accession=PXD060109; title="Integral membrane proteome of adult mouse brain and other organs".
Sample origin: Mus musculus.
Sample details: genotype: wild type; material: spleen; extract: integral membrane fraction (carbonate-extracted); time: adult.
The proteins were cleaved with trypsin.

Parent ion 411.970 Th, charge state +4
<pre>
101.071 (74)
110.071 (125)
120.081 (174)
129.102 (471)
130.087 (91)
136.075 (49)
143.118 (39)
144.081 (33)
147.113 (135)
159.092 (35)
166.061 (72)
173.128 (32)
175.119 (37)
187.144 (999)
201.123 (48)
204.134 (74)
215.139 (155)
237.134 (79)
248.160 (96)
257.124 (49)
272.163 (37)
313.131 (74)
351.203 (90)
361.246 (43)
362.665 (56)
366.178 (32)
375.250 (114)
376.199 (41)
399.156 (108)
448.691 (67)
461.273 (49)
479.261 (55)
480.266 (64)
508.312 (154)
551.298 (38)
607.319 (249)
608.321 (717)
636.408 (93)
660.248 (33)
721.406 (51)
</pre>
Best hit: VHEKDN[+0.9840]GDIKFLTK (strong)
Formula: C73H117N19O24; Calculated monoisotopic mass: 1643.8519 Da; Share of listed intensity explained: 35%; Backbone bonds with an ion: 9 of 13; Source protein: Signal peptidase complex catalytic subunit SEC11C (Sec11c, Q9D8V7); Taxon: Mus musculus; Neutral mass: 1643.851 Da
Peak identities:
147.113	y1+
248.160	y2+
361.246	y3+
508.312	y4+
636.408	y5+
375.250	y6++
461.273	y8++
237.134	b2+
366.178	b3+
362.665	b6++
448.691	b8++
129.102	y1-H2O+
130.087	y1-NH3+
110.071	imm(H)
120.081	imm(F)